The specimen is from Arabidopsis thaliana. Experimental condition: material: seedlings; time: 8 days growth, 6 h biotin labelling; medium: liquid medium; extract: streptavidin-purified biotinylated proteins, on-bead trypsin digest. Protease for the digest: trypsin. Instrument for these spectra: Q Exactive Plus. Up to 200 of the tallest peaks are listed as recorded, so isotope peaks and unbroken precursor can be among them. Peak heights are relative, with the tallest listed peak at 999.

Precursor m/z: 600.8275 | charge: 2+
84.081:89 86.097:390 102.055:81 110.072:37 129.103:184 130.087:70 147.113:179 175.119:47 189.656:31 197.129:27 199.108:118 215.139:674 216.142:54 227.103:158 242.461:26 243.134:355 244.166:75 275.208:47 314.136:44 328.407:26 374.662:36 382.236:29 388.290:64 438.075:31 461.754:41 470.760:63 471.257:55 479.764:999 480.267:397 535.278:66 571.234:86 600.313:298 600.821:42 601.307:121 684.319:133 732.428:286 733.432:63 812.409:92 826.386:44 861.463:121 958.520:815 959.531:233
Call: LEPESQELKK [0.99]
Modified residues: none; Formula: C52H89N13O19; Theoretical neutral mass: 1199.6398 Da; Bond coverage: 7 of 9; Neutral mass: 1199.640 Da
Peaks accounted for: imm. K-NH3 (84.081); imm. L/I (86.097); imm. E (102.055); y1-H2O (129.103); y1-NH3 (130.087); y1 (147.113); internal EP-CO (199.108); a2 (215.139); a2 M+1 (216.142); internal EP (227.103); b2 (243.134); y2 (275.208); internal PES (314.136); y3 (388.290); y8-H2O²⁺ (470.760); y8-H2O²⁺ M+1 (471.257); y8²⁺ (479.764); y8²⁺ M+1 (480.267); y9-H2O²⁺ (535.278); internal PESQE (571.234); b6 (684.319); y6 (732.428); y6 M+1 (733.432); y7 (861.463); y8 (958.520); y8 M+1 (959.531)